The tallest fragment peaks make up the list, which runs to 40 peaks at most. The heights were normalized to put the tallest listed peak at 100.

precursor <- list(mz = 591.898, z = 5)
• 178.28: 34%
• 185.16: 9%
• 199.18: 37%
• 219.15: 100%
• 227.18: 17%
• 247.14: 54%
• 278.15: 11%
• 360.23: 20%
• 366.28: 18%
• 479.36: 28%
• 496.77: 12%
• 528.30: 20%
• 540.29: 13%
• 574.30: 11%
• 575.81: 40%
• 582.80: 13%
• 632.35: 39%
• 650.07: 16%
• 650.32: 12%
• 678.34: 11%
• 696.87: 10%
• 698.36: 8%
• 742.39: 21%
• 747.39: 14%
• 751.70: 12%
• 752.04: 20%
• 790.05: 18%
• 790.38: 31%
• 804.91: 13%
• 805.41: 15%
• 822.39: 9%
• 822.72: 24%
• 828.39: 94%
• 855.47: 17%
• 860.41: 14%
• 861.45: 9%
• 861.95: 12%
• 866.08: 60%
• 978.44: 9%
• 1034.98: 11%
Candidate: FVILDDC(cam)NEKIDTELASHIVDLHMK (high, 99%)
Modified residues: carbamidomethylation on C7
Species: Saccharomyces cerevisiae
Measured neutral mass: 2954.454 Da
Specificity: one end was not made by the enzyme
Ions assigned:
a2: 219.15
y21(3+): 828.39
y22(3+): 866.08
b2: 247.14
y10(2+): 575.81
y11(2+): 632.35
int IL-CO: 199.18
y20(3+) isotope: 790.38
y6: 742.39
y4: 528.30
y19(3+) isotope: 752.04
b3: 360.23
y20(3+): 790.05
int IL: 227.18
y7: 855.47
y14(2+) isotope: 805.41
y13(2+): 747.39
y14(2+): 804.91
y9(2+): 540.29
y19(3+): 751.70
y15(2+) isotope: 861.95
y8(2+): 496.77
y2: 278.15
y12(2+): 696.87
y15(2+): 861.45
y18(3+): 698.36

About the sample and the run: Sample organism: Saccharomyces cerevisiae. Sample details: run type: fraction series; material: purified MCM2-7 double hexamer-Sld3/Sld7 protein complex; treatment: BS3 crosslinking; dose: 5 mM BS3; extract: tryptic peptides, size exclusion enriched crosslinked peptides; fraction: SEC fraction 7. Proteins were proteolysed with trypsin. MS instrument: Orbitrap Fusion Lumos.